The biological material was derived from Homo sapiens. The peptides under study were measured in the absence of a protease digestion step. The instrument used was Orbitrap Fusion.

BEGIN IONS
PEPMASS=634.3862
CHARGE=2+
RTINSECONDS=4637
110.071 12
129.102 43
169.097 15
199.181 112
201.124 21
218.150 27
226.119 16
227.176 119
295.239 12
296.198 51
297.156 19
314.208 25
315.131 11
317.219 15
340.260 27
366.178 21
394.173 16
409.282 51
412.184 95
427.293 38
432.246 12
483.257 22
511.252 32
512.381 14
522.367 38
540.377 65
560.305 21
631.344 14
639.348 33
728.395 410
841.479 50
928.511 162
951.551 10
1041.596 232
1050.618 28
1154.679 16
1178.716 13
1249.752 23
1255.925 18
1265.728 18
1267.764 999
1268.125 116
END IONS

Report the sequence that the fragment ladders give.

With m/z 634.3862 and charge 2+, the precursor has a neutral mass of 1266.758 Da.

For the y series, read from the C-terminus and start from water plus a proton (19.018):
y2 218.150: +199.132 = a gap that could be A + K
y3 317.219: +99.069 = V
y4 432.246: +115.027 = D
y 560.305: +128.059 = a gap that could be Q, or A + G
y 631.344: +71.039 = A
y 728.395: +97.051 = P
y 841.479: +113.084 = L/I
y 928.511: +87.032 = S
y 1041.596: +113.085 = L/I
y 1154.679: +113.083 = L/I
Intact peptide (MH+) less the final y ion: 113.09 = L/I

b series, read from the N-terminus, beginning at a proton (1.007):
b2 227.176: +226.169 = possibly L/I + L/I
b3 340.260: +113.084 = L/I
b4 427.293: +87.033 = S
b5 540.377: +113.084 = L/I
b 951.551: +411.174 = a stretch of undetermined residues
b 1050.618: +99.067 = V
b 1178.716: +128.098 = K
Beyond the last b ion, up to the whole peptide (MH+, less water): 71.04 = A

Putting the steps together: LLLSLPA{128.059}DVKA. This is not a full sequence. Read L as L or I.

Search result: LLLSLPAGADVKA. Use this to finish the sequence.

128.059 = GA (calculated 128.059)
Whole peptide: calculated 1266.755 Da, measured 1266.758.

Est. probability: 99%
Matched peaks:
parent 1267.764
y8 728.395
y11 1041.596
y10 928.511
b2 227.176
a2 199.181
int(PAGAD) 412.184
b5 540.377
int(LLS-H2O) 296.198
b4-H2O 409.282
y9 841.479
b5-H2O 522.367
b4 427.293
int(PAGADV) 511.252
b11 1050.618
y2 218.150
b3 340.260
int(LLS) 314.208
y6 560.305
y2-NH3 201.124
int(PAGA) 297.156
y12 1154.679
int(PAG) 226.119
int(PA) 169.097
y3 317.219
y7 631.344
a5 512.381
b12 1178.716
y4 432.246
int(AGAD) 315.131
b10 951.551